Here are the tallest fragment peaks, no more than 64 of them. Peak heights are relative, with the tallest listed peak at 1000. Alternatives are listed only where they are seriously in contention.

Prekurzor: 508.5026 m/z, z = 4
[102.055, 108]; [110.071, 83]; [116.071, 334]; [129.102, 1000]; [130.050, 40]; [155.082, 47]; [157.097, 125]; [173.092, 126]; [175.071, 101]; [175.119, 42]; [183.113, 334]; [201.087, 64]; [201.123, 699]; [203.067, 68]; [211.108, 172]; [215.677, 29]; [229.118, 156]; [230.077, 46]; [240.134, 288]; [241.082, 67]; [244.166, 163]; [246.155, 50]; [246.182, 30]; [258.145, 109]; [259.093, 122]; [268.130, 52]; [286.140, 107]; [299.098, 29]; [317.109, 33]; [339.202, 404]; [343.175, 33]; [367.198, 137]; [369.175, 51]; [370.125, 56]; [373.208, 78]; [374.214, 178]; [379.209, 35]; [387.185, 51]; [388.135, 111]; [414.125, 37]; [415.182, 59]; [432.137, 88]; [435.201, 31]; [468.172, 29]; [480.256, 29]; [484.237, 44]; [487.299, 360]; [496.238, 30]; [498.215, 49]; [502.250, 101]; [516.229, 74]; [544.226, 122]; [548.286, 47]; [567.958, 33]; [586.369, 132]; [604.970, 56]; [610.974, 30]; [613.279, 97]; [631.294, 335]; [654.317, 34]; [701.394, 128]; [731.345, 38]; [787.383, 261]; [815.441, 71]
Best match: AEELKKEQDTSSHLERM, high, 90%
Explained intensity: 9%
Bonds covered: 5 of 16
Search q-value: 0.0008
Identified fragments: E immonium (102.055), H immonium (110.071), a2+ (173.092), b2+ (201.087), y5+++ (229.118), y5++ (343.175), y3+ (435.201), y4+ (548.286), y14+++ (567.958), y15+++ (610.974)

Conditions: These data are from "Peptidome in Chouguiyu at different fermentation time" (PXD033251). Taxonomy: Siniperca chuatsi. The sample: material: fermented fish (Chouguiyu); treatment: spontaneous fermentation; time: 8 days fermentation; extract: peptide extract (0.01 M HCl, ethanol deproteinised). No protease digestion was performed before the peptides were measured. MS/MS on Q Exactive HF, fragmentation by HCD.